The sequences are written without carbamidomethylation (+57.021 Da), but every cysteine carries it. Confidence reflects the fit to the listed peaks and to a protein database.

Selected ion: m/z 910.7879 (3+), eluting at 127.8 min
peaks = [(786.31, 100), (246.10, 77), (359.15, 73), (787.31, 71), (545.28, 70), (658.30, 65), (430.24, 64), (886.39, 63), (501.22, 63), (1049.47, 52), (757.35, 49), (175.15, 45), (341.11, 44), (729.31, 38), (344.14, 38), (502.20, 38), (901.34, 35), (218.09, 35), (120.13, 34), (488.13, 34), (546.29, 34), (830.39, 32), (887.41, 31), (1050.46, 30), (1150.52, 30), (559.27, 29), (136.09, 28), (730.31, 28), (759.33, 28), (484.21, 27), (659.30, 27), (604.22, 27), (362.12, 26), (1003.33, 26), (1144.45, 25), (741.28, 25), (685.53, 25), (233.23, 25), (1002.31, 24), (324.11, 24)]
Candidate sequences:
1. EQTFASIAPYTLEETYEVLDAIAR 0.90
PTMs: none
Molecular formula: C123H188N28O42
Calculated monoisotopic mass: 2729.3436 Da
Share of listed intensity explained: 55%
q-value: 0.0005
Peaks accounted for: 246.10 [y2] | 359.15 [y3] | 545.28 [y5] | 658.30 [y6] | 430.24 [y4] | 886.39 [y8] | 1049.47 [y9] | 757.35 [y7] | 175.15 [y1] | 341.11 [y3-H2O or b3-H2O] | 120.13 [F immonium] | 488.13 [b4-H2O] | 546.29 [y5 M+1] | 887.41 [y8 M+1] | 1050.46 [y9 M+1] | 1150.52 [y10] | 559.27 [b5-H2O] | 136.09 [Y immonium] | 759.33 [b7-H2O] | 659.30 [y6 M+1]

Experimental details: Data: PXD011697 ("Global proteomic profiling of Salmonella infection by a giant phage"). Species of origin: Salmonella phage SPN3US. Proteins were subjected to digestion with trypsin. The spectra were recorded on Orbitrap Fusion Lumos. Fragments were measured at unit resolution, so match them within 0.5 m/z.